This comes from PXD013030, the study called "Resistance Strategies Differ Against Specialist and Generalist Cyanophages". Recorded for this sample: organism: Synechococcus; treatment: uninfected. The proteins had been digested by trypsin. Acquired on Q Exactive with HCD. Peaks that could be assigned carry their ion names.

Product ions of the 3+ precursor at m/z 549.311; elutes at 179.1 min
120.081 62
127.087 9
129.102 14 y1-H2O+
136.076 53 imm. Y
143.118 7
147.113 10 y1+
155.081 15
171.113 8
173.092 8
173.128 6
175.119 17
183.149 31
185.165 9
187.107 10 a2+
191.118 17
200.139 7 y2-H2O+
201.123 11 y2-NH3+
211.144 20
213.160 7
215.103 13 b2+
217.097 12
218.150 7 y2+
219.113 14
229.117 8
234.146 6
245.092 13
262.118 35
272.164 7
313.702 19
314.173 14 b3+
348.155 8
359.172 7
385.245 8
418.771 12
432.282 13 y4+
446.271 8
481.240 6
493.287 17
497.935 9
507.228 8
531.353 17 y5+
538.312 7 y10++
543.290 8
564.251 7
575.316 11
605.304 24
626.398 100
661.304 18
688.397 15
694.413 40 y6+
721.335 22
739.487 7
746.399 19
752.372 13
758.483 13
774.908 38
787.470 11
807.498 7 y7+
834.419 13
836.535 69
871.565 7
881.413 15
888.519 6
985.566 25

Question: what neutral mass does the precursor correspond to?
1644.911 Da. Working: subtract the proton mass 1.00728 from the m/z, then multiply by 3.

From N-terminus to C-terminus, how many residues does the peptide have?
16 amino acid residues.

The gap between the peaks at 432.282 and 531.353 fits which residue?
The residue mass of valine (V) is 99.068, which matches the gap of 99.071.

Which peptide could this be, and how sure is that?
VDVISGPGNIYVTLAK (99%)

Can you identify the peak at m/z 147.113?
You are looking at y1+ at m/z 147.113, which corresponds to the last residue (K), charge 1+.

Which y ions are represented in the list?
y1, y2, y4, y5, y6, y7 and y10.

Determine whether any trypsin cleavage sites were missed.
The peptide contains none.